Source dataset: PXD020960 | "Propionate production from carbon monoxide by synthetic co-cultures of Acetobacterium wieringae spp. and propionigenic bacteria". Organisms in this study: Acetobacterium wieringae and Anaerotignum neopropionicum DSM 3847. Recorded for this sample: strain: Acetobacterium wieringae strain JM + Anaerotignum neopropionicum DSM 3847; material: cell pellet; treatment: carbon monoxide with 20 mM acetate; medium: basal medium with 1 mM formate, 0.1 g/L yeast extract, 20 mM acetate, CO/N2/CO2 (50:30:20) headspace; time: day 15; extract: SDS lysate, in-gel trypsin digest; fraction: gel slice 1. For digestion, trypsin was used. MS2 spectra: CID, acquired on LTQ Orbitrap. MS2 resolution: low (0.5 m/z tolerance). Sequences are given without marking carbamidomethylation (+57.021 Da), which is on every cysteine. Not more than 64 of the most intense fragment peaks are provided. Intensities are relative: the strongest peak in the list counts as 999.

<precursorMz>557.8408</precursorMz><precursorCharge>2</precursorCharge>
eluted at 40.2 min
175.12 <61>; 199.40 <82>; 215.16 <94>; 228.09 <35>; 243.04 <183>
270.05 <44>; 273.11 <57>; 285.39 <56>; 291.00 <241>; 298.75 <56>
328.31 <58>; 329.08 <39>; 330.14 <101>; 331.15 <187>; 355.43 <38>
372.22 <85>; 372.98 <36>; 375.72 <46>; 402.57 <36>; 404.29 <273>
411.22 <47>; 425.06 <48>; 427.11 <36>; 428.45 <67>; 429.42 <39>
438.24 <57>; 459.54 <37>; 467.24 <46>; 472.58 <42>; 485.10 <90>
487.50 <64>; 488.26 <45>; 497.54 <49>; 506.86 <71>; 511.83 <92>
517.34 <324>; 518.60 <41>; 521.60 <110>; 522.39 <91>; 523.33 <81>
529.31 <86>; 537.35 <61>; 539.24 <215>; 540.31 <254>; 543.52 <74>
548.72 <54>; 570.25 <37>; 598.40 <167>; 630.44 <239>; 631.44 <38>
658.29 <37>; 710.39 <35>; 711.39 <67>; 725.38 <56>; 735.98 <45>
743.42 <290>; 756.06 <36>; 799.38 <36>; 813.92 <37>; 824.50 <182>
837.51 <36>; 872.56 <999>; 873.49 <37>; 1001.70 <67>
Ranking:
1. LEELLLLGSK (very high)
Elemental formula: C51H91N11O16
Calculated monoisotopic mass: 1113.6645 Da
Error: +2.3 ppm
Matched intensity: 49%
Bonds covered: 7 of 9
Source protein: Adenylosuccinate lyase (purB, A0A136WCZ1)
Species: Anaerotignum neopropionicum
Stretches of unproven order: G8-K10
Explained peaks: y8 (872.56) | y5 (517.34) | y7 (743.42) | y4 (404.29) | y6 (630.44) | b2 (243.04) | b7 (824.50) | b5 (598.40) | a2 (215.16) | b3 (372.22) | b6 (711.39) | y9 (1001.70) | y3-H2O (273.11) | b4-H2O (467.24) | y6 13C (631.44) | y8 13C (873.49)